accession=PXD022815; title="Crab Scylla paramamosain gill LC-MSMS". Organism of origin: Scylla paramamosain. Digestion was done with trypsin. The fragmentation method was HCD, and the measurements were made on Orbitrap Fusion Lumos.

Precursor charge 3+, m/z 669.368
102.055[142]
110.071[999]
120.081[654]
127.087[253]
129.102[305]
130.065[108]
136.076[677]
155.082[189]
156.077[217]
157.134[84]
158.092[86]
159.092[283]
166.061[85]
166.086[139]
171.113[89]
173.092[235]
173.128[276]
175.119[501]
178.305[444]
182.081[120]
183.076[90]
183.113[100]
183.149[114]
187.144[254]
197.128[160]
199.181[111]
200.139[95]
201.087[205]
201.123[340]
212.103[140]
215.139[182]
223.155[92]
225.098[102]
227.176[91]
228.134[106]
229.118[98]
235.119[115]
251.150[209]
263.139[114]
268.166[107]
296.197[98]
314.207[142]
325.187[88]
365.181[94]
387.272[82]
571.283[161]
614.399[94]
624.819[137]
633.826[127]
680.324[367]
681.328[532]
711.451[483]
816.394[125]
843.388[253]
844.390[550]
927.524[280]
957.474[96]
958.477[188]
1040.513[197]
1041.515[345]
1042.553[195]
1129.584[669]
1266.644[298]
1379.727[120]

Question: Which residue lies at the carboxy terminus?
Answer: R (arginine).

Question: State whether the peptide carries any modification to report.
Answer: None to report.

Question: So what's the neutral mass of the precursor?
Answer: The value is 2005.082 Da, the product of (m/z − 1.00728) and 3.

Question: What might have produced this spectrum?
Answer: EAISIIIHSDSEPNLLVR, 0.99

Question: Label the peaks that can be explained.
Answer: 175.119: y1 +R, 387.272: y3 +LV, 614.399: y5 +NL, 711.451: y6 +P, 927.524: y8 +SE, 1042.553: y9 +D, 1129.584: y10 +S, 1266.644: y11 +H, 633.826: y11 2+, 1379.727: y12 +I, 201.087: b2 +EA, 158.092: y1-NH3, 624.819: y11-H2O 2+, 183.076: b2-H2O, 102.055: a1, 173.092: a2, 296.197: internal-ISI-H2O, 314.207: internal-ISI, 325.187: internal-PNL, 110.071: imm(H)

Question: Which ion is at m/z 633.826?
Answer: Peak m/z 633.826 -> y11 2+: the last 11 residues (HSDSEPNLLVR), charge 2+.